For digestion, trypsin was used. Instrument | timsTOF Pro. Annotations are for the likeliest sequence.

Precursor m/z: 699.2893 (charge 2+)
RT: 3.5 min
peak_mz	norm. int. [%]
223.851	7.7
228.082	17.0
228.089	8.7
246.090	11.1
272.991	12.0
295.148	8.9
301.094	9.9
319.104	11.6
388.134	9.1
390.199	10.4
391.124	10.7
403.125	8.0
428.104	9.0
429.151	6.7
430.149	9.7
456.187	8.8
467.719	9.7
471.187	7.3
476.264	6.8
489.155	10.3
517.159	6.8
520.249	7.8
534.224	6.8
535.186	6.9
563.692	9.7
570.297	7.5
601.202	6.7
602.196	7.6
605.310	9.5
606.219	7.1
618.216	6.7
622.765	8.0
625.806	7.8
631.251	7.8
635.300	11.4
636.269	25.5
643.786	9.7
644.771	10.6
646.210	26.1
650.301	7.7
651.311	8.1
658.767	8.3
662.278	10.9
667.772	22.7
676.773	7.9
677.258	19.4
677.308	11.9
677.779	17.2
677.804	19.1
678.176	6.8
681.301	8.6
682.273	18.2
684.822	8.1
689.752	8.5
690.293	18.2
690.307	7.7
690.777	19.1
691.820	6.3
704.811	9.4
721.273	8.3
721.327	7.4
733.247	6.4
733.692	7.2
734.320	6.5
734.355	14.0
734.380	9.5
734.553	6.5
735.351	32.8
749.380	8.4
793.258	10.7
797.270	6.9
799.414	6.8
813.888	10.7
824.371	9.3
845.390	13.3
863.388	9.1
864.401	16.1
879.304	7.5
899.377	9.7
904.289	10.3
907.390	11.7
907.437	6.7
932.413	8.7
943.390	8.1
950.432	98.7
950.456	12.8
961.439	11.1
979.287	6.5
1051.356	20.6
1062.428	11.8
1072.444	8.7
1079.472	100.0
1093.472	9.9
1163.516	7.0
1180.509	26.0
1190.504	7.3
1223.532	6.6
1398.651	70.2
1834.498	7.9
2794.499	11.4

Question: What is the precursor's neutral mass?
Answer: That works out to 1396.564 Da: (m/z − 1.00728) × 2.

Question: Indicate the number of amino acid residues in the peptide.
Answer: The peptide is 11 residues long.

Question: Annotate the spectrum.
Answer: 301.094 (b2-H2O); 319.104 (b2); 388.134 (int(EEE)); 476.264 (y4); 517.159 (b4-H2O); 535.186 (b4); 605.310 (y5); 646.210 (b5-H2O); 690.293 (parent-H2O++); 690.777 (parent-NH3++); 734.355 (y6); 793.258 (b6); 845.390 (y7-H2O); 863.388 (y7); 904.289 (b7-H2O); 932.413 (y8-H2O); 950.432 (y8); 1051.356 (b8); 1062.428 (y9-NH3); 1079.472 (y9); 1163.516 (y10-NH3); 1180.509 (y10)

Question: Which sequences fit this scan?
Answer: {"(cam)-C(cam)TESEEEEVTK": "90%"}

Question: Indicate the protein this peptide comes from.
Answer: Ubiquitin carboxyl-terminal hydrolase 14 (Usp14, Q9JMA1), residues 257 to 267.

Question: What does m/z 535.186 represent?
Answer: For m/z 535.186, the assignment is b4: the first 4 residues (CTES), charge 1+.

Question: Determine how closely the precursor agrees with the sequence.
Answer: The mass error is -1.7 ppm, as the calculated m/z is 699.2905.